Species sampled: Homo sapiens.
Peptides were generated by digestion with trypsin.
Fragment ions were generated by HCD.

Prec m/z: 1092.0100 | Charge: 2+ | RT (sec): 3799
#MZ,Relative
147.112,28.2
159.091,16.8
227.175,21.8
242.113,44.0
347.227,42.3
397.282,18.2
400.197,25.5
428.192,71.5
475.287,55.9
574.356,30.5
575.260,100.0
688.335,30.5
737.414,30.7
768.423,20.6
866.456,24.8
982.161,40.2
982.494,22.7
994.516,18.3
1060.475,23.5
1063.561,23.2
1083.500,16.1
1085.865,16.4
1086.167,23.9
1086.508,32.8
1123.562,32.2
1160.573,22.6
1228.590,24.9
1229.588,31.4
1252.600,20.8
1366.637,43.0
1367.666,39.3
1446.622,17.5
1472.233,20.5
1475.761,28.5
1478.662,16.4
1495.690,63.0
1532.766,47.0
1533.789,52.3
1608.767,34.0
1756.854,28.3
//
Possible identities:
- (ac)-QAWFIENEEQEYVQTVK 99%
Theoretical neutral mass: 2182.0219 Da; Precursor error: -7.5 ppm; Cleavages seen: 14 of 16; Observed mass: 2182.005 Da; Order not fixed by the main ion series: Q1-A2, T15-V16
Identified fragments:
* 147.112 = y1
* 159.091 = W immonium
* 242.113 = b2
* 347.227 = y3
* 400.197 = a3
* 428.192 = b3
* 475.287 = y4
* 574.356 = y5
* 575.260 = b4
* 688.335 = b5
* 737.414 = y6
* 866.456 = y7
* 994.516 = y8
* 1060.475 = b8
* 1083.500 = p-NH3^2
* 1123.562 = y9
* 1252.600 = y10
* 1366.637 = y11
* 1446.622 = b11
* 1478.662 = y12-NH3
* 1495.690 = y12
* 1608.767 = y13